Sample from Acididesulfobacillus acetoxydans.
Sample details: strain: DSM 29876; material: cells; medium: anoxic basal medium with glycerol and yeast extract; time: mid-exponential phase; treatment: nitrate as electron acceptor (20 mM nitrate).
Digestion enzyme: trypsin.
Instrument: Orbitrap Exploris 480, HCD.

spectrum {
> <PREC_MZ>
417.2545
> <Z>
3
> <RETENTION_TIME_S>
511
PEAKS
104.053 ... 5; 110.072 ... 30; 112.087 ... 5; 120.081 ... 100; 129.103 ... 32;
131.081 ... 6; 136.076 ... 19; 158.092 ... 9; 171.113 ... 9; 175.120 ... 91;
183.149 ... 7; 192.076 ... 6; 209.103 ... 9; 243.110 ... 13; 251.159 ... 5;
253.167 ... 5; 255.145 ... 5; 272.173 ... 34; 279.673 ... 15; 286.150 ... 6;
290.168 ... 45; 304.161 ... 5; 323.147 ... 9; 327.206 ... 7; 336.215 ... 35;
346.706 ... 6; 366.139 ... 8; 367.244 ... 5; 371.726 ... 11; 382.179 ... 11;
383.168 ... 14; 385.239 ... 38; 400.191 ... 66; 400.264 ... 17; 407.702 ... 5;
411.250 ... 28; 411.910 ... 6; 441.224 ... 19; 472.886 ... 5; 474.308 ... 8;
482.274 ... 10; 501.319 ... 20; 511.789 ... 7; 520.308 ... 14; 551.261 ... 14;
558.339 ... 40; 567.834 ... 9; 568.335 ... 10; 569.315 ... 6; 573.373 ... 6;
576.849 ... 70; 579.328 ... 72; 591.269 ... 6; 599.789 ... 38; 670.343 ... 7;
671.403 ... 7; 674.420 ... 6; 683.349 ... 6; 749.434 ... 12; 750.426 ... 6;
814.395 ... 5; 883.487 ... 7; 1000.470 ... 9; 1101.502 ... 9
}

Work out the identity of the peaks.
| m/z | ion |
|---|---|
| 112.087 | immonium R-NH3 |
| 158.092 | y1-NH3 |
| 171.113 | internal-LG |
| 175.120 | y1 |
| 183.149 | a2 |
| 255.145 | y2-NH3 |
| 272.173 | y2 |
| 279.673 | y5++ |
| 290.168 | b5++ |
| 327.206 | y6-H2O++ |
| 336.215 | y6++ |
| 346.706 | b6++ |
| 367.244 | b3 |
| 400.264 | y3 |
| 411.250 | p-H2O+++ |
| 482.274 | internal-LRPD |
| 501.319 | y4 |
| 511.789 | y9-NH3++ |
| 520.308 | y9++ |
| 558.339 | y5 |
| 568.335 | y10-NH3++ |
| 576.849 | y10++ |
| 579.328 | b5 |
| 749.434 | b7 |

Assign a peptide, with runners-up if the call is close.
PLRPDLGTKPR (almost certain, 99%)

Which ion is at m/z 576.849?
The peak at m/z 576.849 is the ion y10++, which here means the last 10 residues (LRPDLGTKPR), charge 2+.